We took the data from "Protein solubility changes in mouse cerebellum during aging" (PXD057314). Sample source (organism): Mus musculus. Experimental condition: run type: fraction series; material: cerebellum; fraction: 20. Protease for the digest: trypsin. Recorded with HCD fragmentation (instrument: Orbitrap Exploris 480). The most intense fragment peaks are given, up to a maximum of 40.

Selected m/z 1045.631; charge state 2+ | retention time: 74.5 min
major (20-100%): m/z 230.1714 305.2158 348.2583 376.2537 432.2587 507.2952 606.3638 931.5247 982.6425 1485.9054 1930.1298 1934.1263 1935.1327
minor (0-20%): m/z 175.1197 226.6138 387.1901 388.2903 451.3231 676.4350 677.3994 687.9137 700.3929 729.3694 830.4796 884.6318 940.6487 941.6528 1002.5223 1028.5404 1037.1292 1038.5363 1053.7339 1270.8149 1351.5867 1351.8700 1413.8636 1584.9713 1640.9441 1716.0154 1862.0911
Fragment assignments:
- b1, 376.2537
- b3, 606.3638
- b2, 507.2952
- a1, 348.2583
- intact tag, 305.2158
- b4, 677.3994
- y3 isotope, 941.6528
- y1, 451.3231
- y3, 940.6487
- internal GSEL, 387.1901
- y4, 1053.7339
- y8, 1413.8636
ID: [TMTpro]-AMVASGSELGK[TMTpro]K[TMTpro], probability 0.99
Modified residues: a TMTpro tag on the N-terminus, a TMTpro tag on K11 and a TMTpro tag on K12; Calculated mass: 2089.2387 Da; Share of listed intensity explained: 27%; Bonds covered: 7 of 11; Source protein: Adenylate kinase 2, mitochondrial (Ak2, Q9WTP6); Residues: 52-63; Organism: Mus musculus